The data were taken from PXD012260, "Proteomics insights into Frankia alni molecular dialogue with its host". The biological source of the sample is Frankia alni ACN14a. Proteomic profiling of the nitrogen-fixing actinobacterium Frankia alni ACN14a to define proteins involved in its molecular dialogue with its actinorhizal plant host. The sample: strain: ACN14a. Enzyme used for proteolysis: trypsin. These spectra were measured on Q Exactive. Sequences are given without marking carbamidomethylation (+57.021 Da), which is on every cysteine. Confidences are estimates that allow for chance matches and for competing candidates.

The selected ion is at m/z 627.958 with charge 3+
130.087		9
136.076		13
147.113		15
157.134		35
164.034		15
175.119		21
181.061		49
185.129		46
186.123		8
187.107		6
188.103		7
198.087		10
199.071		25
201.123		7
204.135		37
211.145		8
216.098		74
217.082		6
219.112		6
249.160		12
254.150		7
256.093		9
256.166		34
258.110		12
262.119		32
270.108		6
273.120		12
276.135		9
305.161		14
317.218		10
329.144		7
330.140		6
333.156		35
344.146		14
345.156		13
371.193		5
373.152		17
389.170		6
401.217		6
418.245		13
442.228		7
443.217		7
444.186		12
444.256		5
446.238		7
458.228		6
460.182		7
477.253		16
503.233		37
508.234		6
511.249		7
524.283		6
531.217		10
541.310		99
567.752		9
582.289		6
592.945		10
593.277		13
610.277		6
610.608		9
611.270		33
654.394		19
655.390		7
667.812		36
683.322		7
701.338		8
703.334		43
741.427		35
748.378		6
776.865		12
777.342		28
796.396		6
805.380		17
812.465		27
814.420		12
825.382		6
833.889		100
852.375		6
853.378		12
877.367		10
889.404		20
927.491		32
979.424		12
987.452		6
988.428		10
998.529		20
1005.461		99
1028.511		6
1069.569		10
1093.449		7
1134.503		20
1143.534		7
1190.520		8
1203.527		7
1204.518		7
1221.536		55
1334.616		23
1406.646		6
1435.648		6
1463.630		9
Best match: SQGGFALSEPCRDCLGK (confidence 99%)
Modified residues: only the fixed ones
Calculated mass: 1880.8509 Da
Explained intensity: 51%
Backbone bonds with an ion: 13 of 16
Taxon: Frankia alni
Measured neutral mass: 1880.852 Da
Stretches of unproven order: S1-Q2, P10-C11, R12-D13
Peak identities: 130.087 y1-NH3 | 147.113 y1 | 186.123 y2-H2O | 187.107 y2-NH3 | 188.103 a2 | 198.087 b2-H2O | 199.071 b2-NH3 | 201.123 internal-LS | 204.135 y2 | 216.098 b2 | 217.082 internal-SE | 219.112 internal-FA | 256.093 b3-NH3 | 262.119 internal-GGF | 273.120 b3 | 276.135 internal-GFA | 317.218 y3 | 330.140 b4 | 333.156 internal-GGFA | 460.182 b5-NH3 | 477.253 y4 | 503.233 y8^2 | 531.217 b6-NH3 | 567.752 y9^2 | 611.270 y10^2 | 667.812 y11^2 | 703.334 y12^2 | 748.378 y6 | 776.865 y13^2 | 805.380 y14^2 | 825.382 y15-NH3^2 | 833.889 y15^2 | 889.404 y16-NH3^2 | 987.452 y8-H2O | 988.428 y8-NH3 | 1005.461 y8 | 1134.503 b11 | 1203.527 y10-H2O | 1204.518 y10-NH3 | 1221.536 y10 | 1334.616 y11
Another precursor seems to contribute: ALAADASLPPATR, charge 2, m/z 627.35; its peaks: 175.119 y1 | 185.129 b2 | 256.166 b3 | 442.228 b5 | 444.256 y4 | 541.310 y5 | 654.394 y6 | 741.427 y7 | 812.465 y8 | 927.491 y9 | 998.529 y10 | 1069.569 y11